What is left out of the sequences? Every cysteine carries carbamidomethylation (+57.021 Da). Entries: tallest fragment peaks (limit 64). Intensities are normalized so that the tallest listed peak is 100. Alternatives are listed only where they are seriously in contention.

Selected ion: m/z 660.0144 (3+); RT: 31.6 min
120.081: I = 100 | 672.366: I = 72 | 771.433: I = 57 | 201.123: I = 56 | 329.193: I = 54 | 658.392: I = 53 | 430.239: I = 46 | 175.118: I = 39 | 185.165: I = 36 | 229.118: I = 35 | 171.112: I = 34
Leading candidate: VAFLVTDGFEQVELTGPR
Conf.: fairly high, 90%
Molecular formula: C90H140N22O28 | Calculated mass: 1977.0207 Da | Share of listed intensity explained: 85% | Cleavages seen: 6 of 17 | Precursor neutral mass: 1977.021 Da | Residues the ladder does not order: V1-A2, F3-Q11, E13-L14, G16-P17
Peak assignments:
m/z 175.118: y1 +R
m/z 329.193: y3 +GP
m/z 430.239: y4 +T
m/z 672.366: y6 +EL
m/z 771.433: y7 +V
m/z 171.112: b2 +VA
m/z 201.123: int. VT
m/z 229.118: int. VE
m/z 120.081: F immonium

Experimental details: The sample: material: biological traces on historical clothing; extract: SDS-PAGE single band, trypsin digest. The protease used was trypsin. Data were collected on Orbitrap Astral.